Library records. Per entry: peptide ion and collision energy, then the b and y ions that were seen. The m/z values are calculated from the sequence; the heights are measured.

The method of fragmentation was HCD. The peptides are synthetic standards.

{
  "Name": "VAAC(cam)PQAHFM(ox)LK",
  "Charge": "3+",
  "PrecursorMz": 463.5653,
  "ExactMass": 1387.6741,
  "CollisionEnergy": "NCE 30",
  "data": [[147.113,33,"y1"],[171.113,43,"b2"],[242.150,4,"b3"],[260.197,8,"y2"],[407.232,11,"y3"],[494.258,100,"y8++"],[554.301,12,"y4"],[574.273,35,"y9++"],[609.792,20,"y10++"],[645.310,29,"y11++"],[691.360,14,"y5"],[762.397,17,"y6"],[987.508,57,"y8"]]
}

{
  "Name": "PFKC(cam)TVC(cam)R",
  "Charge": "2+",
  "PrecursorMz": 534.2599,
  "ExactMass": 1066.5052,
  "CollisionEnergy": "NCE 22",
  "data": [[175.119,8,"y1"],[245.128,35,"b2"],[373.223,32,"b3"],[412.199,100,"y6++"],[434.218,8,"y3"],[485.733,30,"y7++"],[533.254,15,"b4"],[535.266,49,"y4"],[695.296,83,"y5"],[823.391,77,"y6"]]
}

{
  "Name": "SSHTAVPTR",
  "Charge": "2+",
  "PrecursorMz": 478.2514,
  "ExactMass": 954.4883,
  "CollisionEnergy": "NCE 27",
  "data": [[175.071,5,"b2"],[175.119,19,"y1"],[312.130,30,"b3"],[373.219,35,"y3"],[391.219,100,"y7++"],[413.178,22,"b4"],[434.735,10,"y8++"],[472.288,19,"y4"],[484.215,15,"b5"],[543.325,59,"y5"],[583.283,13,"b6"],[644.373,97,"y6"],[781.432,6,"y7"]]
}

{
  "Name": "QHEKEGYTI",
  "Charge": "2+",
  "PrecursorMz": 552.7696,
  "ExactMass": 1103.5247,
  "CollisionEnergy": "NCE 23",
  "data": [[132.102,23,"y1"],[233.150,90,"y2"],[266.125,34,"b2"],[487.222,63,"b8++"],[488.740,53,"y8++"],[710.372,43,"y6"],[839.415,100,"y7"]]
}

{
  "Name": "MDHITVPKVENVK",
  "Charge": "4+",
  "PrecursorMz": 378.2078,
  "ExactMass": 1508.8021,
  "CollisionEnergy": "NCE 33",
  "data": [[147.113,51,"y1"],[246.181,16,"y2"],[271.832,2,"y7+++"],[294.671,2,"y5++"],[299.636,3,"b5++"],[308.165,1,"b8+++"],[349.171,1,"b6++"],[358.719,11,"y6++"],[360.224,21,"y3"],[384.134,35,"b3"],[407.245,100,"y7++"],[421.919,5,"y11+++"],[456.779,6,"y8++"],[460.261,4,"y12+++"],[489.267,33,"y4"],[497.218,8,"b4"],[563.845,3,"y10++"],[588.335,81,"y5"],[598.265,10,"b5"],[697.334,2,"b6"],[716.430,42,"y6"],[813.483,31,"y7"],[1013.599,2,"y9"]]
}

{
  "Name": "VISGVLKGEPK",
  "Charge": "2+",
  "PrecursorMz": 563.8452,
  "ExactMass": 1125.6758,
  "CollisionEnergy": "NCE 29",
  "data": [[147.113,5,"y1"],[213.160,32,"b2"],[244.166,33,"y2"],[300.192,3,"b3"],[357.213,6,"b4"],[414.253,4,"y8++"],[430.230,9,"y4"],[456.282,6,"b5"],[457.769,36,"y9++"],[514.311,19,"y10++"],[558.325,8,"y5"],[569.366,1,"b6"],[770.477,1,"y7"],[827.499,12,"y8"],[883.525,19,"b9"],[914.531,100,"y9"],[1027.615,5,"y10"]]
}

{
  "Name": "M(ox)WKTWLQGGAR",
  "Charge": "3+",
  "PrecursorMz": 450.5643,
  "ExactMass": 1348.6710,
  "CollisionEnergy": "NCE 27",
  "data": [[152.092,1,"y3++"],[175.119,13,"y1"],[180.603,2,"y4++"],[244.632,6,"y5++"],[246.156,1,"y2"],[301.174,2,"y6++"],[303.178,10,"y3"],[334.122,5,"b2"],[360.199,100,"y4"],[375.176,4,"b5++"],[394.214,1,"y7++"],[431.718,4,"b6++"],[462.217,2,"b3"],[488.258,87,"y5"],[495.747,1,"b7++"],[508.785,16,"y9++"],[563.265,4,"b4"],[601.342,13,"y6"],[601.825,4,"y10++"],[749.344,18,"b5"],[787.421,3,"y7"],[862.428,7,"b6"],[888.469,6,"y8"]]
}

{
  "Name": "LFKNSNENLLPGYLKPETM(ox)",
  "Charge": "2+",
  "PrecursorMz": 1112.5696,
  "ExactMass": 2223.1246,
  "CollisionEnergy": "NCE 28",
  "data": [[166.053,2,"y1"],[267.101,10,"y2"],[389.255,3,"b3"],[493.196,71,"y4"],[503.298,6,"b4"],[621.291,19,"y5"],[734.375,7,"y6"],[833.415,3,"b7"],[866.475,2,"b15++"],[897.439,4,"y7"],[947.458,6,"b8"],[954.460,4,"y8"],[979.523,6,"b17++"],[982.493,11,"y17++"],[1051.513,100,"y9"],[1056.027,4,"y18++"],[1060.542,14,"b9"],[1164.597,17,"y10"],[1173.626,62,"b10"],[1277.681,4,"y11"],[1327.700,4,"b12"],[1391.724,5,"y12"],[1490.764,3,"b13"],[1603.848,5,"b14"],[1721.841,3,"y15"],[1731.943,12,"b15"]]
}

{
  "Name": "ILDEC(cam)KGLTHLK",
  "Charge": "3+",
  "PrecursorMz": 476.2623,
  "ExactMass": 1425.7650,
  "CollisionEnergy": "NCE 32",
  "data": [[147.113,15,"y1"],[227.175,12,"b2"],[260.197,20,"y2"],[342.202,2,"b3"],[397.256,11,"y3"],[398.756,2,"y7++"],[478.771,31,"y8++"],[498.303,14,"y4"],[543.292,19,"y9++"],[584.295,6,"b10++"],[600.806,99,"y10++"],[611.388,5,"y5"],[657.348,100,"y11++"],[668.409,53,"y6"],[796.504,20,"y7"],[816.392,3,"b7"],[956.535,11,"y8"],[1085.577,3,"y9"],[1167.583,4,"b10"],[1200.604,2,"y10"]]
}

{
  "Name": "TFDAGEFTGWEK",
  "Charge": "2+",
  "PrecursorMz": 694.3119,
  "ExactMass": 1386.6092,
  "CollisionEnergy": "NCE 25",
  "data": [[147.113,14,"y1"],[249.123,41,"b2"],[276.155,11,"y2"],[364.150,44,"b3"],[435.187,9,"b4"],[462.235,5,"y3"],[492.209,3,"b5"],[519.256,18,"y4"],[570.254,3,"y10++"],[620.304,12,"y5"],[621.251,4,"b6"],[643.788,5,"y11++"],[767.372,26,"y6"],[896.415,10,"y7"],[953.436,44,"y8"],[1024.473,30,"y9"],[1139.500,100,"y10"]]
}

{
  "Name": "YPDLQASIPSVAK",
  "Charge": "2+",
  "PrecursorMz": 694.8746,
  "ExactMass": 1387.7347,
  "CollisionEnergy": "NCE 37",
  "data": [[147.113,14,"y1"],[218.150,24,"y2"],[261.123,6,"b2"],[317.218,9,"y3"],[376.150,32,"b3"],[404.250,6,"y4"],[489.234,8,"b4"],[501.303,100,"y5"],[613.343,4,"y12++"],[614.387,8,"y6"],[617.293,6,"b5"],[688.330,4,"b6"],[701.419,14,"y7"],[772.456,29,"y8"],[775.362,3,"b7"],[888.446,5,"b8"],[900.515,12,"y9"],[1013.599,7,"y10"],[1128.626,8,"y11"],[1225.679,1,"y12"]]
}

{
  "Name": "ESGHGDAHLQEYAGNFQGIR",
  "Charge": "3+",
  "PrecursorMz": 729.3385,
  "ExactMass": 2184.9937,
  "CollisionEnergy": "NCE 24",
  "data": [[175.119,16,"y1"],[217.082,4,"b2"],[288.203,2,"y2"],[345.224,17,"y3"],[367.701,2,"y6++"],[396.157,25,"b8++"],[411.162,15,"b4"],[431.730,4,"y8++"],[452.699,24,"b9++"],[468.184,4,"b5"],[473.283,13,"y4"],[513.262,4,"y9++"],[516.728,67,"b10++"],[581.250,94,"b11++"],[583.211,23,"b6"],[620.352,16,"y5"],[641.812,13,"y11++"],[662.781,58,"b12++"],[698.300,69,"b13++"],[698.354,10,"y12++"],[726.811,13,"b14++"],[734.394,15,"y6"],[766.884,6,"y13++"],[783.832,7,"b15++"],[791.307,27,"b8"],[791.416,100,"y7"],[802.402,41,"y14++"],[857.366,8,"b16++"],[859.916,5,"y15++"],[862.453,90,"y8"],[888.427,38,"y16++"],[904.391,16,"b9"],[921.396,7,"b17++"],[956.956,5,"y17++"],[985.467,14,"y18++"],[1006.448,4,"b19++"],[1025.516,62,"y9"],[1032.449,2,"b10"],[1154.559,48,"y10"],[1161.492,4,"b11"],[1282.617,22,"y11"],[1395.702,4,"y12"]]
}

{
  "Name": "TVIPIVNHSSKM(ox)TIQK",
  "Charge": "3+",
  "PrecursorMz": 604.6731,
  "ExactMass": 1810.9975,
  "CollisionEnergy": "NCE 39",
  "data": [[147.113,15,"y1"],[201.123,100,"b2"],[275.171,14,"y2"],[314.207,3,"b3"],[388.255,4,"y3"],[489.303,6,"y4"],[538.282,5,"y9++"],[595.303,8,"y10++"],[636.339,10,"y5"],[644.838,12,"y11++"],[701.380,7,"y12++"],[749.906,12,"y13++"],[806.448,2,"y14++"],[851.466,7,"y7"],[874.515,11,"b8"],[938.498,10,"y8"],[1075.556,5,"y9"],[1189.599,5,"y10"]]
}

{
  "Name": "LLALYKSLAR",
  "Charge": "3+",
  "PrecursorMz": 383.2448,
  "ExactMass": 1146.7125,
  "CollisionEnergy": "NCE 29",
  "data": [[175.119,16,"y1"],[227.175,16,"b2"],[246.156,8,"y2"],[287.687,10,"y5++"],[298.213,16,"b3"],[359.240,11,"y3"],[369.219,34,"y6++"],[425.761,25,"y7++"],[446.272,100,"y4"],[461.279,61,"y8++"],[517.821,22,"y9++"],[574.360,83,"b5"],[574.367,83,"y5"],[737.430,97,"y6"],[850.515,21,"y7"],[921.552,5,"y8"]]
}